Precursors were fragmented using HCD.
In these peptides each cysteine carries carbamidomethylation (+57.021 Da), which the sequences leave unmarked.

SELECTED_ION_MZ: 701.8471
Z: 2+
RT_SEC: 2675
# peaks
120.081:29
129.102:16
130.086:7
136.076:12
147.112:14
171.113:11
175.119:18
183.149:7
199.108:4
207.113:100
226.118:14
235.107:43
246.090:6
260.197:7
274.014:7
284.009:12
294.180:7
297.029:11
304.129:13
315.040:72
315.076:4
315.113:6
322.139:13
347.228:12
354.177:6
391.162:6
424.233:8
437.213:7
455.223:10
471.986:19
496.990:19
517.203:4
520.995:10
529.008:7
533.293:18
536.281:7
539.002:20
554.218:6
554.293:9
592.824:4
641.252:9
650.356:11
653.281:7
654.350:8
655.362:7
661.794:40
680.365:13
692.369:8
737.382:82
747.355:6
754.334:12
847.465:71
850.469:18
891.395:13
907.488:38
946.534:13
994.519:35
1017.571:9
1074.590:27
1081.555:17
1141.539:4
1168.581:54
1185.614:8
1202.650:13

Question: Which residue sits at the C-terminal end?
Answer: It is lysine (K).

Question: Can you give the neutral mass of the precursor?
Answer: First m/z − 1.00728, then × 2: 1401.680 Da.

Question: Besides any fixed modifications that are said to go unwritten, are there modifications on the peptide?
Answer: No, none.

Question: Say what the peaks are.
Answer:
y1+: 147.112
y2+: 260.197
y3+: 347.228
y5+: 533.293
y6+: 680.365
y7+: 737.382
y8+: 850.469
y9+: 907.488
y10+: 994.519
y11+: 1081.555
y12+: 1168.581
b2+: 235.107
b3+: 322.139
y1-H2O+: 129.102
y1-NH3+: 130.086
b3-H2O+: 304.129
b4-H2O+: 391.162
a2+: 207.113
int. GI: 171.113
imm. F: 120.081

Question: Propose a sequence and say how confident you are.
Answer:
1) SFSSSGIGFGESLK [99%]

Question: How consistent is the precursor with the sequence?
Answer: Referenced to the computed m/z of 701.8461, the error is +1.5 ppm.